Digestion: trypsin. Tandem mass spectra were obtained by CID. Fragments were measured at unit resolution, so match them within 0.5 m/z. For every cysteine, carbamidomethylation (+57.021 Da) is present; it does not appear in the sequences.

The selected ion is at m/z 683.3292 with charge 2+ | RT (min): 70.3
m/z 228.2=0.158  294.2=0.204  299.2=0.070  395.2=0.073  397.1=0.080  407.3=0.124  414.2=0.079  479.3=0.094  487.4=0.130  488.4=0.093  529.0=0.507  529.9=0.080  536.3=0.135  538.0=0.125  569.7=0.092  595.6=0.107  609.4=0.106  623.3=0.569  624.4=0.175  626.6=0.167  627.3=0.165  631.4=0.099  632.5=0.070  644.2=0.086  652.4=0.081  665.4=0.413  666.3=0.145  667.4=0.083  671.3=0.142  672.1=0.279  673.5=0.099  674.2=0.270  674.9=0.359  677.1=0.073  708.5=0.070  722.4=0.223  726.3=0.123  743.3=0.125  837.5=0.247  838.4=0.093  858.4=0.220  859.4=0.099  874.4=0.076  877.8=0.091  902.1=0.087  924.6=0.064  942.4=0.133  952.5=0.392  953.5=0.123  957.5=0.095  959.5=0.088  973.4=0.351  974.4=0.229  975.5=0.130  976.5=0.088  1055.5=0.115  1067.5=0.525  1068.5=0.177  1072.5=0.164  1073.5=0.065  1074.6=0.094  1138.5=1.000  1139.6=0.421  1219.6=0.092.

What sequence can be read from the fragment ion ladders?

The neutral mass calculated from the precursor m/z 683.3292 and charge 2+ is 1364.644 Da.

y ions, from the C-terminus, starting at water plus a proton (19.018):
y2 294.2: +275.2 = perhaps C(+57.02) + D, or F + K/Q, or K/Q + M(+15.99) (order unknown)
y3 407.3: +113.1 = L/I
y4 536.3: +129.0 = E
y5 623.3: +87.0 = S
y6 722.4: +99.1 = V
y7 837.5: +115.1 = D
y8 952.5: +115.0 = D
y9 1067.5: +115.0 = D
y10 1138.5: +71.0 = A
From the last y ion to the whole peptide (MH+): 227.2 = perhaps A + R, or K/Q + V, or L/I + N (order unknown)

The b series is read from the N-terminus and starts from a proton (1.007):
b2 228.2: +227.2 = perhaps A + R, or K/Q + V, or L/I + N (order unknown)
b3 299.2: +71.0 = A
b4 414.2: +115.0 = D
b6 644.2: +230.0 = perhaps D + D, or E + T, or M + V (order unknown)
b7 743.3: +99.1 = V
b9 959.5: +216.2 = perhaps D + T, or E + S (order unknown)
b10 1072.5: +113.0 = L/I
b11 1219.6: +147.1 = F
Spacing between the final b ion and MH+ minus water: 128.0 = K/Q

These singly charged ions give only part of the sequence: [gap 227.2]ADDDVSELF(K/Q). L stands for leucine or isoleucine, which have the same mass.

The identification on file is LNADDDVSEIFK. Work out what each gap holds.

227.2 = LN (calculated 227.127)
Peptide mass: 1364.646 Da (calculated).

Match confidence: 99%
Peak annotations:
m/z 1138.5: y_10
m/z 623.3: y_5
m/z 1067.5: y_9
m/z 1139.6: y_10 isotope
m/z 952.5: y_8
m/z 674.2: prec-H2O++
m/z 837.5: y_7
m/z 722.4: y_6
m/z 294.2: y_2
m/z 1068.5: y_9 isotope
m/z 624.4: y_5 isotope
m/z 627.3: b_6-NH3
m/z 1072.5: b_10
m/z 228.2: b_2
m/z 536.3: y_4
m/z 942.4: b_9-NH3
m/z 743.3: b_7
m/z 407.3: y_3
m/z 953.5: y_8 isotope
m/z 726.3: b_7-NH3
m/z 1055.5: b_10-NH3
m/z 838.4: y_7 isotope
m/z 1219.6: b_11
m/z 569.7: y_10++
m/z 959.5: b_9
m/z 644.2: b_6
m/z 397.1: b_4-NH3
m/z 414.2: b_4
m/z 299.2: b_3
m/z 1073.5: b_10 isotope